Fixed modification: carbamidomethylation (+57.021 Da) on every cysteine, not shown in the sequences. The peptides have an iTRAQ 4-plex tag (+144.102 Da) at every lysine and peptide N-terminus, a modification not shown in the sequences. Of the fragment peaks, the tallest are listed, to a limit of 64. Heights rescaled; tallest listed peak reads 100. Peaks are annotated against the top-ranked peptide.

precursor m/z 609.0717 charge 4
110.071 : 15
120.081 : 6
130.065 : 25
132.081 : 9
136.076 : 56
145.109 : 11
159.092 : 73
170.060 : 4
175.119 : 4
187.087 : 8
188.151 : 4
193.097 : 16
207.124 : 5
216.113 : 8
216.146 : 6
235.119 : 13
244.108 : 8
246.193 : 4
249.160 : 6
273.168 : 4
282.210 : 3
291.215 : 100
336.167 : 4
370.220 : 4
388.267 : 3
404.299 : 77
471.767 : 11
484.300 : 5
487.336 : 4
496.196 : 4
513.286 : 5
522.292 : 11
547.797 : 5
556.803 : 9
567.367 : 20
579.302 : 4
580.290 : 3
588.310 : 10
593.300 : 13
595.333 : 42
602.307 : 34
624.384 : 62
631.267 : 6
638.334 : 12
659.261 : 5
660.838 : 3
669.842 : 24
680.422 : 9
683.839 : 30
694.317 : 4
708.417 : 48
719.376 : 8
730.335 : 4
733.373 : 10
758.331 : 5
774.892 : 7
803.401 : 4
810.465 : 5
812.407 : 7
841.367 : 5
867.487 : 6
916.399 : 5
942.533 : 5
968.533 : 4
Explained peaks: 291.22: y1 +K | 404.30: y2 +I | 567.37: y3 +Y | 624.38: y4 +G | 810.47: y5 +W | 867.49: y6 +G | 968.53: y7 +T | 216.15: b1 +A | 273.17: b2 +G | 370.22: b3 +P | 595.33: b5 +PQ | 708.42: b6 +I | 942.53: b8 +PH | 471.77: b8++ | 522.29: b9++ +T | 602.31: b10++ +C | 683.84: b11++ +Y | 733.37: b12++ +V | 812.41: b14++ +TG | 513.29: b9-H2O++ | 593.30: b10-H2O++ | 774.89: b13-H2O++ | 803.40: b14-H2O++ | 188.15: a1 | 680.42: a6 | 207.12: internal-PH-CO | 216.11: internal-GW-CO | 235.12: internal-PH | 244.11: internal-GW | 336.17: internal-PHT | 496.20: internal-PHTC | 659.26: internal-PHTCY | 758.33: internal-PHTCYV | 110.07: imm(H) | 136.08: imm(Y) | 159.09: imm(W) | 145.11: intact tag
Best match: AGPPQIPHTCYVTGWGYIK
Conf.: 99%
Formula: C108[13C]6H169N27[15N]2O28S
Error: +0.9 ppm
Explained intensity: 79%
Bonds covered: 16 of 18
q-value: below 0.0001
From protein: Acrosin (Acr, P23578)
Position in protein: 169-187
Species: Mus musculus
Order taken from the database: P4-Q5, P7-H8

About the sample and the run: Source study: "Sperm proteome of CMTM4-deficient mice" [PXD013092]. This one is from Mus musculus. enzyme=trypsin. Data were collected on Q Exactive.